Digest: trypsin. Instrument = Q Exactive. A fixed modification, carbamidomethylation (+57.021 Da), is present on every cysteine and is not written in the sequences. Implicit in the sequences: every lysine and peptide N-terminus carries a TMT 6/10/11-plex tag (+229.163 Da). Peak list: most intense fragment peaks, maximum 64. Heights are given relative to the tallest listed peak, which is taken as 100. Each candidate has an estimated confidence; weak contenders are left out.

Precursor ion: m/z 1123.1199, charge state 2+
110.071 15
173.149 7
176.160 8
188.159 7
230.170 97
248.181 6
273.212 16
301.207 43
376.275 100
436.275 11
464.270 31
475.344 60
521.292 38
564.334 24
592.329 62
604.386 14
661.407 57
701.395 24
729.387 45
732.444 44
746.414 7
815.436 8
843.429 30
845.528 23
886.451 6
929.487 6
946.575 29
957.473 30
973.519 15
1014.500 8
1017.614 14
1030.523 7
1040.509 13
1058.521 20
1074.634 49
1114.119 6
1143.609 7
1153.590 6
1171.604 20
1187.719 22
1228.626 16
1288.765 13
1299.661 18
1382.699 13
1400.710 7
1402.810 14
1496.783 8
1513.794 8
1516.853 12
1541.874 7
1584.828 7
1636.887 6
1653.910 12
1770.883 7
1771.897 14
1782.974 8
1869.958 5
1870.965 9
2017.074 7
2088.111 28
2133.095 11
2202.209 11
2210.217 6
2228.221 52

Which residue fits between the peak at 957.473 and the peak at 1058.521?
It works out to 101.048, which fits threonine (T) (residue mass 101.048).

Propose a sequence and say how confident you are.
AYGAHNNTLGATLAGEVK
Confidence: secure

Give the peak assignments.
110.07 H immonium
230.17 tag ion
273.21 a_1
301.21 b_1
376.28 y_1
436.28 a_2
464.27 b_2
475.34 y_2
521.29 b_3
564.33 a_4
592.33 b_4
604.39 y_3
661.41 y_4
701.40 a_5
729.39 b_5
732.44 y_5
815.44 a_6
843.43 b_6
845.53 y_6
946.58 y_7
957.47 b_7
1017.61 y_8
1030.52 a_8
1040.51 b_8-H2O
1058.52 b_8
1074.63 y_9
1114.12 p-H2O++
1143.61 a_9
1153.59 b_9-H2O
1171.60 b_9
1187.72 y_10
1228.63 b_10
1288.77 y_11
1299.66 b_11
1382.70 b_12-H2O
1400.71 b_12
1402.81 y_12
1513.79 b_13
1516.85 y_13
1584.83 b_14
1636.89 y_14-NH3
1653.91 y_14
1770.88 b_16
1869.96 b_17
1870.97 b_17 iso1

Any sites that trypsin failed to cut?
Zero missed sites.

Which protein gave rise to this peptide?
Oligoendopeptidase F (CV021_11650, A0A7Z1N1S1), residues 61 to 78 (other genes whose proteins hold it: 3).

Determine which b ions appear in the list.
b1, b2, b3, b4, b5, b6, b7, b8, b9, b10, b11, b12, b13, b14, b16 and b17.